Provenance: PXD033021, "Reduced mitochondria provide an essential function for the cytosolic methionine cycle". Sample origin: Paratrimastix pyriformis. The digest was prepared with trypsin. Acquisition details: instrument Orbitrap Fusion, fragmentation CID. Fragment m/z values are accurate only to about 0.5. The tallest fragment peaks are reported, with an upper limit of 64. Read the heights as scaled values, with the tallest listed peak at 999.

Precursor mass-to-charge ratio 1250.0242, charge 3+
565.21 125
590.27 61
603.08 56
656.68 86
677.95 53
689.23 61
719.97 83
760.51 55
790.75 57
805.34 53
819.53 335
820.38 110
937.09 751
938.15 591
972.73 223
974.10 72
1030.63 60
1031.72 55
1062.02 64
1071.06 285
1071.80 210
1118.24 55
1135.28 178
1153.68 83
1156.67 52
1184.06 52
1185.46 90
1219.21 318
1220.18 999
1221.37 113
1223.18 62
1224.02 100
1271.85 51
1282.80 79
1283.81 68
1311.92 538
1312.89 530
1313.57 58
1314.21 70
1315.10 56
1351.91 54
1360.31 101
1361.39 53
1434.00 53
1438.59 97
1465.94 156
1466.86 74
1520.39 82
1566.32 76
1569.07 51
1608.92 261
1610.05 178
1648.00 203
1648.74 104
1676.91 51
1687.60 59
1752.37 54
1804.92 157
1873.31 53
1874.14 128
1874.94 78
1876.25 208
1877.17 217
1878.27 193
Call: [+229.1629]-YEALLPNPLAPAEPVAPGAPLPGPLSLLASGPASDR 90%
Modified residues: a TMT 6/10/11-plex tag on the N-terminus
Formula: C169[13C]4H276N41[15N]O50
Error: +1.5 ppm
Explained intensity: 40%
Cleavages seen: 11 of 35
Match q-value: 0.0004
From protein: Transcriptional repressor protein-related (PAPYR_7860, A0ABQ8UC19)
Residues: 822-857
Neutral mass: 3747.051 Da
Order not fixed by the main ion series: Y1-L5, P6-N7, P8-A10, P11-A12, P14-V15, P17-A19, P20-L27, S30-R36
Peak identities:
| m/z | ion |
|---|---|
| 937.09 | y20++ |
| 819.53 | b5 |
| 1219.21 | y26++ |
| 1071.06 | y23++ |
| 1608.92 | b13 |
| 972.73 | y21++ |
| 1877.17 | b16 13C |
| 1876.25 | b16 |
| 1648.00 | y17 |
| 1135.28 | y24++ |
| 1610.05 | b13 13C |
| 1804.92 | b15 |
| 565.21 | a3 |
| 820.38 | b5 13C |
| 1438.59 | b27++ |
| 656.68 | b10++ |
| 689.23 | y7 |
| 1030.63 | b7 |
| 760.51 | y8 |